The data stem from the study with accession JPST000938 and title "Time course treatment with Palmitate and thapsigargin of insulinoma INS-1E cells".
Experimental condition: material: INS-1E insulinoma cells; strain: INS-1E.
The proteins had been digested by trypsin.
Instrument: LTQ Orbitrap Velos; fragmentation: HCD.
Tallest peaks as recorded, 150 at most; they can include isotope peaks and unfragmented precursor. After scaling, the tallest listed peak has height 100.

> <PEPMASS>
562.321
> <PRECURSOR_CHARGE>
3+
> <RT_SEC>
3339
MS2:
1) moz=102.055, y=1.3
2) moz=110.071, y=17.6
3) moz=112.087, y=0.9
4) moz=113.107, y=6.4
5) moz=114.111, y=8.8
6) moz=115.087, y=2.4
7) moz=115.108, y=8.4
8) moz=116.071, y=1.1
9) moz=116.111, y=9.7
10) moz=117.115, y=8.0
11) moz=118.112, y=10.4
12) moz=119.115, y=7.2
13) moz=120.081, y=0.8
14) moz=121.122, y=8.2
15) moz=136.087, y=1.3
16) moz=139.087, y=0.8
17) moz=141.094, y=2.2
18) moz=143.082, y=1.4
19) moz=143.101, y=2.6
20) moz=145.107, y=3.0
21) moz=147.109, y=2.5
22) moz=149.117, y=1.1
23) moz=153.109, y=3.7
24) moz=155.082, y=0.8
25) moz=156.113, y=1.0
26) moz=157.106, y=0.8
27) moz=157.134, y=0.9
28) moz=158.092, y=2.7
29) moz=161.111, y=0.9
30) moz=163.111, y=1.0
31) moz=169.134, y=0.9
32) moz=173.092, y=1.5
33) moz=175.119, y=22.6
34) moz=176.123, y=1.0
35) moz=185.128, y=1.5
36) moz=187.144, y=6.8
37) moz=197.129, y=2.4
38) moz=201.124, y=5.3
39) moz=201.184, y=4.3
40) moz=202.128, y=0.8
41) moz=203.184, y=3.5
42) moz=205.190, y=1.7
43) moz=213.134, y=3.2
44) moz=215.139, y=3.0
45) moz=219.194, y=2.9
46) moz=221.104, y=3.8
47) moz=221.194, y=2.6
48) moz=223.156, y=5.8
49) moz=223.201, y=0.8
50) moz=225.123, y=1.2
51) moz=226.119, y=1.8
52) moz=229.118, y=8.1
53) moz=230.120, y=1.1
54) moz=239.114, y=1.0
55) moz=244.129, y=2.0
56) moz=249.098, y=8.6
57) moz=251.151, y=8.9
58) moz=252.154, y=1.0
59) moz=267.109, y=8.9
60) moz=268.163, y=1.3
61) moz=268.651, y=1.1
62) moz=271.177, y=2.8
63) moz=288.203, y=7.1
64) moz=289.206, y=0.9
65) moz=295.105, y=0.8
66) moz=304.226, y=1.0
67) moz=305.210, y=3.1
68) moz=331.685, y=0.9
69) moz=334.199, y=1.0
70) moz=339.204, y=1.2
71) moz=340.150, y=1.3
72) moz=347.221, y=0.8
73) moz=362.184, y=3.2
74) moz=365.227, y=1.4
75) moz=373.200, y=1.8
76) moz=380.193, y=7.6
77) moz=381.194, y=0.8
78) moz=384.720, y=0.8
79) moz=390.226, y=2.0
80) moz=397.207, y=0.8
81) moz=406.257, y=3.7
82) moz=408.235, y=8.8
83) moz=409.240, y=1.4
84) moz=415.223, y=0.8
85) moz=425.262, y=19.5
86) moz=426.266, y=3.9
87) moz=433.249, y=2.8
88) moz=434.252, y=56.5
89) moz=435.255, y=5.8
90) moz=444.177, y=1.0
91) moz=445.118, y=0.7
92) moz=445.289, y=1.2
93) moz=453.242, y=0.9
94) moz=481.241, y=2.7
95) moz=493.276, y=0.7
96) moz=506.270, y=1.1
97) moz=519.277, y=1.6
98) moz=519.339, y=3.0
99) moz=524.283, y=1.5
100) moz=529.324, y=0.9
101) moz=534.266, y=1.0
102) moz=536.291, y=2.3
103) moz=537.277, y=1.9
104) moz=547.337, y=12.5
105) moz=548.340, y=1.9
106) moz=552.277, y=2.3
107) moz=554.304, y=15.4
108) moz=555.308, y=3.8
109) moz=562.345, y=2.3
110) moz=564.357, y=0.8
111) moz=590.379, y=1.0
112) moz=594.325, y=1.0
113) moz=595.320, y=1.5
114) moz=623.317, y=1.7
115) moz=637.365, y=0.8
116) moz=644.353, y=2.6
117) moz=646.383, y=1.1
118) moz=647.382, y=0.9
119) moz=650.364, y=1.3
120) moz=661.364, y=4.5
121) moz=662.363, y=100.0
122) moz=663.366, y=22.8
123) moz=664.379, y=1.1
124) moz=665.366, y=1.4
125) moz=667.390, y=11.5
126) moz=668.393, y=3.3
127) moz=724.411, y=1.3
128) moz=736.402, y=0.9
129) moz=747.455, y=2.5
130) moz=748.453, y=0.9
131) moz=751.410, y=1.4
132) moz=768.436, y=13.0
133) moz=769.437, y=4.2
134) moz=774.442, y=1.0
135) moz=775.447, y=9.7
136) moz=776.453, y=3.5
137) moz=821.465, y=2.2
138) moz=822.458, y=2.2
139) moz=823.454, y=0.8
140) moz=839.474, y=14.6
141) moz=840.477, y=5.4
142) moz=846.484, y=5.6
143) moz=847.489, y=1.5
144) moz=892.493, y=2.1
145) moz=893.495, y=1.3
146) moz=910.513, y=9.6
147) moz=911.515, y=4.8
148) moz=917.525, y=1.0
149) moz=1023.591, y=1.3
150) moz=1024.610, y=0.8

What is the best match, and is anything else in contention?
(+304.21)-EIDIAATLEHLR (0.99)

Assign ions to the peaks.
b3+ = 662.363 | b1+ = 434.252 | b3+ 13C = 663.366 | y1+ = 175.119 | y3+ = 425.262 | imm H = 110.071 | y4+ = 554.304 | y7+ = 839.474 | y6+ = 768.436 | b2+ = 547.337 | y5+ = 667.390 | reporter = 118.112 | reporter = 116.111 | b4+ = 775.447 | y8+ = 910.513 | EH internal = 267.109 | HL internal = 251.151 | reporter = 114.111 | y3-NH3+ = 408.235 | EH-H2O internal = 249.098 | reporter = 115.108 | reporter = 121.122 | ID internal = 229.118 | reporter = 117.115 | LEH internal = 380.193 | reporter = 119.115 | y2+ = 288.203 | TL-CO internal = 187.144 | reporter = 113.107 | b1+ 13C = 435.255 | HL-CO internal = 223.156 | b5+ = 846.484 | y7+ 13C = 840.477 | ID-CO internal = 201.124 | y8+ 13C = 911.515 | y6+ 13C = 769.437 | y3+ 13C = 426.266 | y4+ 13C = 555.308 | a1+ = 406.257 | b4+ 13C = 776.453 | y5+ 13C = 668.393 | y3++ = 213.134 | LEH-H2O internal = 362.184 | tag ion = 305.210 | TL internal = 215.139 | a2+ = 519.339 | y2-NH3+ = 271.177 | y1-NH3+ = 158.092 | TLEH internal = 481.241 | b3-H2O+ = 644.353 | a4+ = 747.455 | AA-CO internal = 115.087 | TL-H2O internal = 197.129 | y4-H2O+ = 536.291 | y7-H2O+ = 821.465 | y7-H2O+ 13C = 822.458 | y8-H2O+ = 892.493 | AAT internal = 244.129 | b2+ 13C = 548.340 | y4-NH3+ = 537.277 | AAT-H2O internal = 226.119 | b5+ 13C = 847.489 | AT internal = 173.092 | IA internal = 185.128 | AA internal = 143.082 | y3-NH3+ 13C = 409.240 | y6-NH3+ = 751.410 | y5-NH3+ = 650.364 | y9+ = 1023.591 | imm E = 102.055 | y8-H2O+ 13C = 893.495 | b3+ 13C2 = 664.379 | y4-H2O++ = 268.651 | ID internal 13C = 230.120 | y5++ = 334.199 | b6+ = 917.525 | y1+ 13C = 176.123 | HL internal 13C = 252.154 | EH-CO internal = 239.114 | y2+ 13C = 289.206 | imm R-NH3 = 112.087 | IA-CO internal = 157.134 | a4+ 13C = 748.453 | b2-H2O+ = 529.324 | y7-H2O+ 13C2 = 823.454 | y1-H2O+ = 157.106 | LEH internal 13C = 381.194 | y6++ = 384.720 | AT-H2O internal = 155.082 | ATLE internal = 415.223 | ID-CO internal 13C = 202.128 | y9+ 13C = 1024.610 | LEHL internal = 493.276

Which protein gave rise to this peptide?
Receptor-type tyrosine-protein phosphatase N2 (Ptprn2, Q63475, Rattus norvegicus), residues 960 to 971.

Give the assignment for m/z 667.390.
Ion: y5+. m/z: 667.390. Corresponds to the last 5 residues (LEHLR), charge 1+.